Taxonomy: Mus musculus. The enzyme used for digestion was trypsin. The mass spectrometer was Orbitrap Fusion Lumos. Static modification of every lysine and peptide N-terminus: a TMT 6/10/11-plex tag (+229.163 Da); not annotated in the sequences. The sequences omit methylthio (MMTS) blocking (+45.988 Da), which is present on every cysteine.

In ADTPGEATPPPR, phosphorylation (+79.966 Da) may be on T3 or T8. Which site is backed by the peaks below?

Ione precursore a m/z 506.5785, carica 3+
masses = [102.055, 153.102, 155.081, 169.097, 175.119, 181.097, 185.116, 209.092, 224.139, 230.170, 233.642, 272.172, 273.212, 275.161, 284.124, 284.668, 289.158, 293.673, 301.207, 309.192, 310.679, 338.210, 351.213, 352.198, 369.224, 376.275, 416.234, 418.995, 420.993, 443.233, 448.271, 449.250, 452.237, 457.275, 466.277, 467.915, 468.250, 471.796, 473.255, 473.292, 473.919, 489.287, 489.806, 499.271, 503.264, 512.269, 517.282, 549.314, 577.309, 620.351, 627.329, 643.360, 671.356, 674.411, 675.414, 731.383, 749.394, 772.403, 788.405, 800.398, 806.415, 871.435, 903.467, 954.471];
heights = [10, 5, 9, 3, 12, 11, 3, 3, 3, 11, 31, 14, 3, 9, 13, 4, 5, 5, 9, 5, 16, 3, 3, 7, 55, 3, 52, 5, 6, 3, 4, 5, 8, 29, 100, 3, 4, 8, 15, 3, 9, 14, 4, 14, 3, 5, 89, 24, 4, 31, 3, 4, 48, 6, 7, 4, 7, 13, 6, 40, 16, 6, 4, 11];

The residue carrying it is T8: ADTPGEAT(ph)PPPR. Take b3+ at 517.282, b5+ at 671.356 and b6+ at 800.398: this evidence fits T8 and not T3.

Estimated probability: 99%
Fragment assignments: y1+ at 175.119, y2+ at 272.172, y3+ at 369.224, y3++ at 185.116, y4+ at 466.277, y4++ at 233.642, b1+ at 301.207, b2+ at 416.234, b3+ at 517.282, b5+ at 671.356, b6+ at 800.398, b7+ at 871.435, y3-H2O+ at 351.213, y3-NH3+ at 352.198, y4-NH3+ at 449.250, y5-H3PO4+ at 549.314, y5-H3PO4++ at 275.161, y6-H3PO4+ at 620.351, y6-H3PO4++ at 310.679, y7-H3PO4+ at 749.394, y8-H3PO4+ at 806.415, y9-H3PO4+ at 903.467, y9-H3PO4++ at 452.237, b3-H2O+ at 499.271, b8-H3PO4+ at 954.471, a1+ at 273.212, a3+ at 489.287, a5+ at 643.360, a6+ at 772.403, parent-H3PO4+++ at 473.919, int PG at 155.081, int PGE at 284.124, E immonium at 102.055, whole tag at 230.170